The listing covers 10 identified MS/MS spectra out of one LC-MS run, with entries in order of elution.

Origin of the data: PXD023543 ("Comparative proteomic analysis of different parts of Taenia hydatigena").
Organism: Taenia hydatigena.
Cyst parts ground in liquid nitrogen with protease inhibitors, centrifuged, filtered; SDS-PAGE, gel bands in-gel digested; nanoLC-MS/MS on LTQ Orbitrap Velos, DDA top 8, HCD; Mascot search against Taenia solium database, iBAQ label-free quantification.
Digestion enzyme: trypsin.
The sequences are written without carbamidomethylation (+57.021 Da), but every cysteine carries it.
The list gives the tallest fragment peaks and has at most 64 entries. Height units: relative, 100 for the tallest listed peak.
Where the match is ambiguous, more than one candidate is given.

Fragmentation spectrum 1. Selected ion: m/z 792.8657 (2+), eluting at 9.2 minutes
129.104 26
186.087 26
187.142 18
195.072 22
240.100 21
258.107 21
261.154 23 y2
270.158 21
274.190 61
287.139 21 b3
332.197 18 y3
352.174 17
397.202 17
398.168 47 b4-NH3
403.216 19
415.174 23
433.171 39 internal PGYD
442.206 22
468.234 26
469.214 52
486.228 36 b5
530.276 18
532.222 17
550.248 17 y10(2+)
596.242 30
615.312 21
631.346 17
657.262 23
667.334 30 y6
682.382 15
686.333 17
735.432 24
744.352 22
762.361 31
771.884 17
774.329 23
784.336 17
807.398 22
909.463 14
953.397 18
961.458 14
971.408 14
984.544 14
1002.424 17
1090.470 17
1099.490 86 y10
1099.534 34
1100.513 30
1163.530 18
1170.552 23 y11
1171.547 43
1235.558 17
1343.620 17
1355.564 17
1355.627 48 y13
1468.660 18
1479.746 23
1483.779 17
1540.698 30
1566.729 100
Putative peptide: QTGQAPGYDYTAANK
Chance of being right: 99%
Other candidates: nothing close
Explained intensity: 25%; Order not shown by the fragments: Q1-T2, P6-D9, Y10-A12, N14-K15

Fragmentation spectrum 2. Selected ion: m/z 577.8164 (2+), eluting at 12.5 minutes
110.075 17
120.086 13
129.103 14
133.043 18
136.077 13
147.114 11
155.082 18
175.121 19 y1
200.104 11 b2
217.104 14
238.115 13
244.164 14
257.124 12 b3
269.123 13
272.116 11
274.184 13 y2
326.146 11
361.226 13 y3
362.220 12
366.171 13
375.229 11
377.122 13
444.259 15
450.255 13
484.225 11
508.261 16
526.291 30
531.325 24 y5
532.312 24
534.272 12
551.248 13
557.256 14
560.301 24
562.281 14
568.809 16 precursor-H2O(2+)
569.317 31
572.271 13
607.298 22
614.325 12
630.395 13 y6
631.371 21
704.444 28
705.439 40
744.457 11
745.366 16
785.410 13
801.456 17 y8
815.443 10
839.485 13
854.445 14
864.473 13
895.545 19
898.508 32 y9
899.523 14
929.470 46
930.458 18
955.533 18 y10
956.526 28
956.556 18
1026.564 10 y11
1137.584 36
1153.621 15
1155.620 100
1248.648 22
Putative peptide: QAGPGNVGISVR
Chance of being right: 99%
Other candidates: nothing close
Explained intensity: 17%; Order not shown by the fragments: G5-N6, G8-I9

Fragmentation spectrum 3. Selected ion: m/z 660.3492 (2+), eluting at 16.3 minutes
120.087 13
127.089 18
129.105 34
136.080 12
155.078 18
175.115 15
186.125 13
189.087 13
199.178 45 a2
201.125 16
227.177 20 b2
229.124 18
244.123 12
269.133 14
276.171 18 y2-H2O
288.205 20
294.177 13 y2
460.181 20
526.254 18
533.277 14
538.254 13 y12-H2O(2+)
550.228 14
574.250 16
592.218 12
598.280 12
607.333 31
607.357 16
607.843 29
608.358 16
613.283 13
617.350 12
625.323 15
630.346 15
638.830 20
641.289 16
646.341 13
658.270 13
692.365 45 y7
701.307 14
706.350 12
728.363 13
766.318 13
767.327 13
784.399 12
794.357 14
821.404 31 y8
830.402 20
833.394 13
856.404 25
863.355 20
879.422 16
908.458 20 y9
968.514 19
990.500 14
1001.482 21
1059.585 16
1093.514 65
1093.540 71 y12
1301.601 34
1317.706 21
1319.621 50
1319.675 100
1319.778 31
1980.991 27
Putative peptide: IIGGASEGGANVFK
Chance of being right: 90%
Other candidates: nothing close
Explained intensity: 20%; Order not shown by the fragments: G3-A5, G8-V12, F13-K14

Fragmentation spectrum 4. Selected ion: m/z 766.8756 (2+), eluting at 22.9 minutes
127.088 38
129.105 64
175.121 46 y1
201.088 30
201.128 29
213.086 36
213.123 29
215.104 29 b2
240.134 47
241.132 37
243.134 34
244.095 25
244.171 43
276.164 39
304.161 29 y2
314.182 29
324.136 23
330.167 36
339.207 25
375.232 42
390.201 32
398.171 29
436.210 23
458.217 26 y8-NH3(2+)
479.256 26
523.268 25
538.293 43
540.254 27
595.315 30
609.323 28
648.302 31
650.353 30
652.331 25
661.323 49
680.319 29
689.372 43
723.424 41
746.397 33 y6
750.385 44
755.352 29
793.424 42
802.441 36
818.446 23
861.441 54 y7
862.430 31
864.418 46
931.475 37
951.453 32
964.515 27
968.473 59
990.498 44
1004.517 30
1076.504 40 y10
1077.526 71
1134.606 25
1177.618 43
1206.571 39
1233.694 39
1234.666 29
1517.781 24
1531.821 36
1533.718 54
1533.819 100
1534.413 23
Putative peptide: DVLESGADLTVEER
Chance of being right: 90%
Other candidates: nothing close
Explained intensity: 11%; Order not shown by the fragments: D1-V2, L3-E4, S5-A7, L9-E12

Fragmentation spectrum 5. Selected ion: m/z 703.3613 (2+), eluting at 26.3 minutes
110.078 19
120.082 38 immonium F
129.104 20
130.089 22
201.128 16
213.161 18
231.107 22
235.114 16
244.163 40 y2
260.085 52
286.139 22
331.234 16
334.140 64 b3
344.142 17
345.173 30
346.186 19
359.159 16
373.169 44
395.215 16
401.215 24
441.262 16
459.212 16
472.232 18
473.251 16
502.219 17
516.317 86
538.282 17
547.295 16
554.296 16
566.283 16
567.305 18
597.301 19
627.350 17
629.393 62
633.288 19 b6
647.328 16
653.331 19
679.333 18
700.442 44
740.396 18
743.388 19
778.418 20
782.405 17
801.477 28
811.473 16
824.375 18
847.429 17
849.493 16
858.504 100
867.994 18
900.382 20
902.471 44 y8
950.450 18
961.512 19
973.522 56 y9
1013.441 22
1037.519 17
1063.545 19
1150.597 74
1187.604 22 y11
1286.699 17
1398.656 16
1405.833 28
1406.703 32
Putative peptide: AFDVAEESLSIPK
Chance of being right: 99%
Other candidates: nothing close
Explained intensity: 17%; Order not shown by the fragments: A1-F2, E7-I11, P12-K13
Likely interfering peptide: SGDIVLVHSAGGGVGTAIGQLAK, charge 3, m/z 703.05; its peaks: 260.085 is b3 | 331.234 is y3 | 373.169 is b4 | 629.393 is y6 | 801.477 is y8 | 858.504 is y9 | 1286.699 is y15

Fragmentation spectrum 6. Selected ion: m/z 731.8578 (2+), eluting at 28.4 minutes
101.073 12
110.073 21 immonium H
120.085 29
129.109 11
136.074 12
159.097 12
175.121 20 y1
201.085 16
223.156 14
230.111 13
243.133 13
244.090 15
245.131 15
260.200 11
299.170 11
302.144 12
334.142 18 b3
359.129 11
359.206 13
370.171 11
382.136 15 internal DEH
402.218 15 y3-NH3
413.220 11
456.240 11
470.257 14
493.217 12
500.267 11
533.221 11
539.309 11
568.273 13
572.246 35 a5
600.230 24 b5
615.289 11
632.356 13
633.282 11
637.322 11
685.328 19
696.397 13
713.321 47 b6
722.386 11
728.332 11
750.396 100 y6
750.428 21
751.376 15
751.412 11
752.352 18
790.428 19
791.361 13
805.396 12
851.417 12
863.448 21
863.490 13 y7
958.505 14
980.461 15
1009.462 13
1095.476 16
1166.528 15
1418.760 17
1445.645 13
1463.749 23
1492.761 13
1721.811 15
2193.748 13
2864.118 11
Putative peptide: FADEHIPFSPFR
Chance of being right: 90%
Other candidates: nothing close
Explained intensity: 29%; Order not shown by the fragments: F1-D3, E4-H5, P7-F11

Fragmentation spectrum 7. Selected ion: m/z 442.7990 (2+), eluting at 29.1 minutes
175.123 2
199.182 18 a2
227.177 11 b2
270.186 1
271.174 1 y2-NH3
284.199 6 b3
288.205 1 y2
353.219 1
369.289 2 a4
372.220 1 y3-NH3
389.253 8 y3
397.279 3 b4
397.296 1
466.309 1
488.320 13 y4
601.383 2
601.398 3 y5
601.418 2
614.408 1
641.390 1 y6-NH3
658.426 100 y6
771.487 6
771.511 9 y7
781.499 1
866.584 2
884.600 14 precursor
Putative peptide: LLGLVTLR
Chance of being right: 99%
Other candidates: nothing close
Explained intensity: 91%; Order not shown by the fragments: L7-R8

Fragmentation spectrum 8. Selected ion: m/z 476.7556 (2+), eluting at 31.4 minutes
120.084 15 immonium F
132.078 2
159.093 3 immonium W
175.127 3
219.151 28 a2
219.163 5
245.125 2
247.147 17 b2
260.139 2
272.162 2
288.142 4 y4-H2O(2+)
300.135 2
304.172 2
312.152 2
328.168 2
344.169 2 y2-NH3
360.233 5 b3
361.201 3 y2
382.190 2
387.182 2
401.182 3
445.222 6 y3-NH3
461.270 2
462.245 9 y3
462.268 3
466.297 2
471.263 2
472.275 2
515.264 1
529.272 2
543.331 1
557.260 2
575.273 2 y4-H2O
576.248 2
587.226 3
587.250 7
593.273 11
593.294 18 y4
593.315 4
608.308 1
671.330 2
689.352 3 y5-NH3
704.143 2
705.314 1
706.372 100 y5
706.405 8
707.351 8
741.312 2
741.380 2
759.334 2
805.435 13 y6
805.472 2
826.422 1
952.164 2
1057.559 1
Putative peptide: FVLMTWR
Chance of being right: 99%
Other candidates: nothing close
Explained intensity: 68%; Order not shown by the fragments: W6-R7

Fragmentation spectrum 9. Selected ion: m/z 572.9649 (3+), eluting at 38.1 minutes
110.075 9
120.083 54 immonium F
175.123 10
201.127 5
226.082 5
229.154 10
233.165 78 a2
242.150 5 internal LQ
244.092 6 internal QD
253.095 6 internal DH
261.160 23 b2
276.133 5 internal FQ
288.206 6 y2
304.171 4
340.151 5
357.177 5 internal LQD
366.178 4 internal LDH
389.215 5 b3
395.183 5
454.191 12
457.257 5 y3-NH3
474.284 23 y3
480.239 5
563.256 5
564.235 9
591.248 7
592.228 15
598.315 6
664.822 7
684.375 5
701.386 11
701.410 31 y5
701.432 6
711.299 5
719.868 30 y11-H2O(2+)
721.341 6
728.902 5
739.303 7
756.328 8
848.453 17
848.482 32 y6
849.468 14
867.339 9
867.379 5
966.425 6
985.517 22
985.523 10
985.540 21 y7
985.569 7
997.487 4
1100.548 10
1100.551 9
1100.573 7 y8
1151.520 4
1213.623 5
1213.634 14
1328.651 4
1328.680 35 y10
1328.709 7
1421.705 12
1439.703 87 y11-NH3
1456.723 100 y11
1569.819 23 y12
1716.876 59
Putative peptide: FLQDLDHFQVWLR
Chance of being right: 99%
Other candidates: nothing close
Explained intensity: 60%; Order not shown by the fragments: D4-L5, Q9-V10, L12-R13

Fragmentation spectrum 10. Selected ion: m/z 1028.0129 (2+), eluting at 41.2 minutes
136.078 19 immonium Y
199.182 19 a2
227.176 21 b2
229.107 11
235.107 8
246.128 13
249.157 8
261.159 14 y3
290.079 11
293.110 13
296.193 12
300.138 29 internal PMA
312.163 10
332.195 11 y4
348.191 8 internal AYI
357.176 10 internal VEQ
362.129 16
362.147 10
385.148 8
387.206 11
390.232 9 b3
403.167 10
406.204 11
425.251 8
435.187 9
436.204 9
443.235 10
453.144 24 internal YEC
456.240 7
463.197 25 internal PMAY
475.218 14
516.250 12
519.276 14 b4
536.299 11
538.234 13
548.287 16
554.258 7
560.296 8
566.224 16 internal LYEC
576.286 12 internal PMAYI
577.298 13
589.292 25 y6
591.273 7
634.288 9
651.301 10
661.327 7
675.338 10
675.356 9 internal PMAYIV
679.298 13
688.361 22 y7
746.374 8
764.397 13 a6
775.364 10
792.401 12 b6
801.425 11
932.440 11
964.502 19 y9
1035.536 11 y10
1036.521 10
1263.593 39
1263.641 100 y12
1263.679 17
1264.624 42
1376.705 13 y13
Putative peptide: LLYECIPMAYIVEQAGGK
Chance of being right: 99%
Other candidates: nothing close
Explained intensity: 48%; Order not shown by the fragments: P7-M8, Y10-I11, E13-Q14, G16-K18